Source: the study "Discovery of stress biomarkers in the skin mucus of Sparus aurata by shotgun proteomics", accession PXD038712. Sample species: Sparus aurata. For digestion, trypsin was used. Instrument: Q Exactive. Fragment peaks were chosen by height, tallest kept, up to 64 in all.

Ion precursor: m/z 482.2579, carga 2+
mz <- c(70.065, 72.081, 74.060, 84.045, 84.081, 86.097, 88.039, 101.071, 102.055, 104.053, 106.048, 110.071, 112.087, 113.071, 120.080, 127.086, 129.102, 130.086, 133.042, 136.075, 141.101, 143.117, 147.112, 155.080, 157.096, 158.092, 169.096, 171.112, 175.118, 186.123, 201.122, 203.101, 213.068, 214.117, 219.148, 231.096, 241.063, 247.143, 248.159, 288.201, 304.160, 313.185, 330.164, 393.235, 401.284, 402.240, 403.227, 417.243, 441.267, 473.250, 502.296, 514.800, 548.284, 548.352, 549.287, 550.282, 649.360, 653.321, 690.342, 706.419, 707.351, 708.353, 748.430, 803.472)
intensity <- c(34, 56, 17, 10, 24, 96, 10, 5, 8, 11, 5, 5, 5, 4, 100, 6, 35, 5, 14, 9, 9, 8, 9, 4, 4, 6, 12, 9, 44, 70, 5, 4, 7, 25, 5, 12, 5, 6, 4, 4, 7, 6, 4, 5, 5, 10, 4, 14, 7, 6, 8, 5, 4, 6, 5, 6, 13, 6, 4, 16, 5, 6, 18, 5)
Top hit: C(cam)PGTFLLR
How sure: 99%
Modifications: carbamidomethylation on C1 | Molecular formula: C43H70N12O11S | Calculated monoisotopic mass: 962.5008 Da | Cleavages seen: 6 of 7 | Taxon: Sparus aurata | Observed mass: 962.501 Da
Peak annotations: 70.065 [imm P], 74.060 [imm T], 86.097 [imm L/I], 112.087 [imm R-NH3], 120.080 [imm F], 133.042 [a1], 158.092 [y1-NH3], 175.118 [y1], 288.201 [y2], 393.235 [y7-H2O(2+)], 401.284 [y3], 402.240 [y7(2+)], 473.250 [precursor-H2O(2+)], 548.352 [y4], 706.419 [y6], 803.472 [y7]